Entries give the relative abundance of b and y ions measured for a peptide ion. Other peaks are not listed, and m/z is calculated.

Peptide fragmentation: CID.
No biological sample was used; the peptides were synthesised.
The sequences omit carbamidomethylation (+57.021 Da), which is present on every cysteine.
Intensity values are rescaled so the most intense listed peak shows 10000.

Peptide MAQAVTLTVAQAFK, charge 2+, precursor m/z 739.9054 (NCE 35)
294.181 / 632 <y2>
331.143 / 732 <b3>
365.218 / 1276 <y3>
382.719 / 16 <y7++>
402.181 / 1329 <b4>
439.261 / 18 <y8++>
489.785 / 28 <y9++>
493.277 / 3293 <y4>
501.249 / 2754 <b5>
539.319 / 48 <y10++>
564.314 / 4114 <y5>
574.837 / 53 <y11++>
602.297 / 1207 <b6>
638.867 / 1236 <y12++>
663.382 / 2766 <y6>
674.385 / 157 <y13++>
715.381 / 1558 <b7>
764.430 / 5474 <y7>
816.428 / 1263 <b8>
877.514 / 3159 <y8>
915.497 / 941 <b9>
978.562 / 10000 <y9>
986.534 / 2365 <b10>
1077.630 / 2419 <y10>
1114.593 / 955 <b11>
1148.667 / 1462 <y11>
1185.630 / 1144 <b12>
1276.726 / 108 <y12>
1332.698 / 1901 <b13>
1347.763 / 32 <y13>

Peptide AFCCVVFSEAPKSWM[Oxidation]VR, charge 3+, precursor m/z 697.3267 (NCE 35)
211.115 / 5 <y3++>
219.113 / 239 <b2>
274.187 / 15 <y2>
304.155 / 22 <y4++>
347.671 / 11 <y5++>
379.143 / 646 <b3>
411.718 / 78 <y6++>
421.223 / 62 <y3>
460.245 / 537 <y7++>
495.763 / 730 <y8++>
539.174 / 189 <b4>
560.284 / 320 <y9++>
603.800 / 1381 <y10++>
607.302 / 93 <y4>
638.242 / 388 <b5>
677.335 / 2534 <y11++>
726.869 / 3130 <y12++>
737.311 / 385 <b6>
742.339 / 32 <b13++>
776.403 / 2047 <y13++>
822.429 / 18 <y6>
835.379 / 1 <b14++>
856.418 / 5918 <y14++>
884.379 / 200 <b7>
908.896 / 23 <b15++>
919.482 / 94 <y7>
936.434 / 10000 <y15++>
971.411 / 64 <b8>
990.519 / 40 <y8>
1009.968 / 33 <y16++>
1100.454 / 77 <b9>
1119.562 / 36 <y9>
1171.491 / 110 <b10>
1206.594 / 22 <y10>
1353.662 / 13 <y11>
1396.639 / 2 <b12>
1551.799 / 4 <y13>

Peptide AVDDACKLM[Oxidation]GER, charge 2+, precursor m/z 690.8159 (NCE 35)
286.140 / 622 <b3>
304.162 / 1318 <y2>
361.183 / 3818 <y3>
375.202 / 431 <y6++>
380.668 / 806 <b7++>
401.167 / 2871 <b4>
437.210 / 1707 <b8++>
455.218 / 1110 <y7++>
472.204 / 2778 <b5>
490.736 / 3467 <y8++>
508.218 / 3411 <y4>
510.728 / 1177 <b9++>
548.250 / 3972 <y9++>
605.763 / 10000 <y10++>
621.302 / 5615 <y5>
632.234 / 4602 <b6>
655.297 / 5337 <y11++>
749.397 / 3955 <y6>
760.329 / 1394 <b7>
873.413 / 2786 <b8>
909.428 / 4226 <y7>
980.465 / 3516 <y8>
1020.449 / 3120 <b9>
1077.470 / 416 <b10>
1095.492 / 943 <y9>
1206.513 / 916 <b11>
1210.519 / 2803 <y10>

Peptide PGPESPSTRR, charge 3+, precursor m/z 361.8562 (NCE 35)
155.081 / 900 <b2>
166.114 / 8 <y2++>
175.119 / 213 <y1>
216.638 / 41 <y3++>
252.134 / 25 <b3>
260.154 / 22 <y4++>
308.680 / 201 <y5++>
331.220 / 22 <y2>
352.196 / 2512 <y6++>
381.177 / 379 <b4>
416.717 / 397 <y7++>
432.268 / 48 <y3>
455.225 / 215 <b9++>
465.244 / 10000 <y8++>
468.209 / 89 <b5>
493.754 / 7422 <y9++>
519.300 / 27 <y4>
565.262 / 3 <b6>
616.353 / 37 <y5>
652.294 / 6 <b7>
703.385 / 19 <y6>
832.427 / 5 <y7>

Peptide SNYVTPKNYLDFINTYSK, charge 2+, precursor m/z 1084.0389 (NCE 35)
365.146 / 1390 <b3>
397.208 / 662 <y3>
464.214 / 482 <b4>
498.256 / 825 <y4>
565.262 / 1027 <b5>
612.299 / 2275 <y5>
632.316 / 24 <y10++>
648.317 / 52 <b11++>
662.314 / 109 <b6>
689.338 / 69 <y11++>
721.851 / 377 <b12++>
725.383 / 937 <y6>
753.385 / 923 <y12++>
778.393 / 213 <b13++>
790.409 / 126 <b7>
801.912 / 3696 <y13++>
835.415 / 213 <b14++>
852.436 / 3196 <y14++>
872.451 / 6846 <y7>
904.452 / 800 <b8>
967.470 / 308 <b16++>
987.478 / 2297 <y8>
1010.986 / 176 <b17++>
1040.523 / 511 <y17++>
1067.516 / 989 <b9>
1100.562 / 1215 <y9>
1180.600 / 649 <b10>
1263.626 / 1526 <y10>
1295.627 / 4333 <b11>
1377.668 / 2505 <y11>
1442.695 / 648 <b12>
1505.763 / 497 <y12>
1555.779 / 1344 <b13>
1602.816 / 10000 <y13>
1669.822 / 554 <b14>
1703.864 / 2788 <y14>
1770.870 / 366 <b15>
1802.932 / 275 <y15>
1933.933 / 235 <b16>

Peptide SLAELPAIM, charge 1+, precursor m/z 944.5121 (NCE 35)
263.142 / 17 <y2>
272.160 / 9 <b3>
334.180 / 21 <y3>
401.203 / 102 <b4>
431.232 / 4463 <y4>
514.287 / 844 <b5>
544.316 / 485 <y5>
611.340 / 153 <b6>
673.359 / 156 <y6>
682.377 / 2360 <b7>
744.396 / 165 <y7>
795.461 / 10000 <b8>
857.480 / 3 <y8>

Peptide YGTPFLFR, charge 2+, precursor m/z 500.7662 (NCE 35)
175.119 / 1270 <y1>
221.092 / 1284 <b2>
322.140 / 6250 <b3>
322.187 / 6250 <y2>
340.200 / 983 <y5++>
390.724 / 1600 <y6++>
435.271 / 1285 <y3>
566.261 / 446 <b5>
582.340 / 649 <y4>
679.345 / 10000 <b6>
679.393 / 10000 <y5>
780.440 / 1241 <y6>
826.413 / 934 <b7>
837.462 / 621 <y7>

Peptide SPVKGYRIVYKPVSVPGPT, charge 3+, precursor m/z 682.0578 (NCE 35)
217.118 / 547 <y2>
235.142 / 9 <b5++>
274.140 / 126 <y3>
284.160 / 112 <b3>
371.193 / 2218 <y4>
394.724 / 46 <b7++>
412.255 / 78 <b4>
441.258 / 4 <y9++>
451.266 / 14 <b8++>
469.277 / 30 <b5>
470.261 / 103 <y5>
500.801 / 71 <b9++>
522.790 / 9 <y10++>
557.293 / 49 <y6>
572.324 / 12 <y11++>
628.866 / 21 <y12++>
632.340 / 86 <b6>
646.380 / 225 <b11++>
656.361 / 3 <y7>
694.906 / 48 <b12++>
744.440 / 252 <b13++>
753.414 / 51 <y8>
787.956 / 248 <b14++>
788.441 / 248 <b7>
788.448 / 248 <y14++>
816.959 / 574 <y15++>
837.490 / 10000 <b15++>
881.007 / 558 <y16++>
881.509 / 558 <y9>
886.017 / 122 <b16++>
901.525 / 158 <b8>
914.528 / 1293 <b17++>
930.541 / 83 <y17++>
979.067 / 9 <y18++>
1000.594 / 247 <b9>
1044.572 / 56 <y10>
1143.641 / 4 <y11>
1163.657 / 266 <b10>
1256.725 / 14 <y12>
1291.752 / 53 <b11>
1388.805 / 9 <b12>

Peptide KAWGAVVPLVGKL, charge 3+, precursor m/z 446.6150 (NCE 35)
132.102 / 51 <y1>
159.113 / 15 <y3++>
200.139 / 8 <b2>
208.647 / 38 <y4++>
257.642 / 17 <b5++>
260.197 / 55 <y2>
265.189 / 7 <y5++>
307.176 / 134 <b6++>
313.715 / 10000 <y6++>
317.218 / 687 <y3>
356.711 / 2974 <b7++>
363.250 / 573 <y7++>
386.219 / 38 <b3>
405.237 / 585 <b8++>
412.784 / 28 <y8++>
416.287 / 674 <y4>
461.779 / 313 <b9++>
476.813 / 2 <y10++>
511.313 / 789 <b10++>
514.277 / 122 <b5>
529.371 / 305 <y5>
539.824 / 139 <b11++>
569.853 / 16 <y11++>
603.872 / 716 <b12++>
613.346 / 2512 <b6>
626.424 / 3916 <y6>
712.414 / 3711 <b7>
725.492 / 84 <y7>
809.467 / 2 <b8>
824.560 / 25 <y8>
895.598 / 1 <y9>
922.551 / 70 <b9>
952.619 / 4 <y10>
1021.619 / 28 <b10>
1078.641 / 5 <b11>

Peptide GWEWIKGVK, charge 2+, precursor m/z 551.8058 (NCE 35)
216.152 / 3025 <y4++>
244.108 / 5972 <b2>
246.181 / 219 <y2>
303.203 / 2566 <y3>
365.734 / 110 <y6++>
373.151 / 1685 <b3>
429.219 / 231 <b7++>
430.255 / 2395 <y7++>
431.298 / 2491 <y4>
478.753 / 288 <b8++>
523.295 / 1237 <y8++>
544.382 / 4041 <y5>
559.230 / 869 <b4>
672.314 / 1816 <b5>
730.461 / 10000 <y6>
800.409 / 328 <b6>
857.430 / 677 <b7>
859.504 / 8193 <y7>
956.499 / 4102 <b8>

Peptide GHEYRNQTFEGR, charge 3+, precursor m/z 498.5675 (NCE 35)
175.119 / 54 <y1>
181.095 / 6 <y3++>
195.088 / 1335 <b2>
232.140 / 828 <y2>
244.100 / 94 <b4++>
254.629 / 55 <y4++>
305.153 / 19 <y5++>
322.151 / 81 <b5++>
324.130 / 415 <b3>
361.183 / 129 <y3>
369.182 / 36 <y6++>
379.172 / 61 <b6++>
426.204 / 69 <y7++>
443.202 / 351 <b7++>
487.194 / 8677 <b4>
493.726 / 75 <b8++>
504.254 / 13 <y8++>
508.251 / 373 <y4>
567.260 / 188 <b9++>
585.786 / 3049 <y9++>
609.299 / 337 <y5>
631.781 / 1281 <b10++>
643.295 / 96 <b5>
650.307 / 10000 <y10++>
660.292 / 90 <b11++>
737.358 / 47 <y6>
757.338 / 25 <b6>
851.401 / 80 <y7>
885.396 / 20 <b7>
986.444 / 12 <b8>

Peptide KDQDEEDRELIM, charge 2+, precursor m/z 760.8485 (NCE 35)
244.129 / 296 <b2>
263.142 / 194 <y2>
372.188 / 162 <b3>
373.154 / 71 <b6++>
376.226 / 52 <y3>
430.667 / 9 <b7++>
453.223 / 104 <y7++>
487.215 / 1042 <b4>
505.269 / 81 <y4>
508.718 / 231 <b8++>
573.239 / 1016 <b9++>
575.258 / 72 <y9++>
616.257 / 1996 <b5>
629.781 / 7100 <b10++>
639.288 / 421 <y10++>
661.370 / 2169 <y5>
686.323 / 10000 <b11++>
745.300 / 585 <b6>
776.397 / 845 <y6>
860.327 / 1583 <b7>
905.440 / 801 <y7>
1016.428 / 527 <b8>
1034.482 / 2043 <y8>
1145.471 / 388 <b9>
1149.509 / 558 <y9>
1258.555 / 731 <b10>
1277.568 / 742 <y10>
1371.639 / 162 <b11>
1392.595 / 1356 <y11>

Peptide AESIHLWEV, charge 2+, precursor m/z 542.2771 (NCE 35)
201.087 / 963 <b2>
247.129 / 1141 <y2>
269.635 / 14 <b5++>
288.119 / 134 <b3>
326.177 / 40 <b6++>
342.179 / 84 <y5++>
398.721 / 52 <y6++>
401.203 / 139 <b4>
419.216 / 769 <b7++>
433.208 / 582 <y3>
442.237 / 223 <y7++>
483.738 / 10000 <b8++>
538.262 / 4 <b5>
546.292 / 5 <y4>
651.346 / 845 <b6>
683.351 / 438 <y5>
796.435 / 198 <y6>
837.425 / 5220 <b7>
883.467 / 2297 <y7>
966.468 / 5103 <b8>
1012.510 / 14 <y8>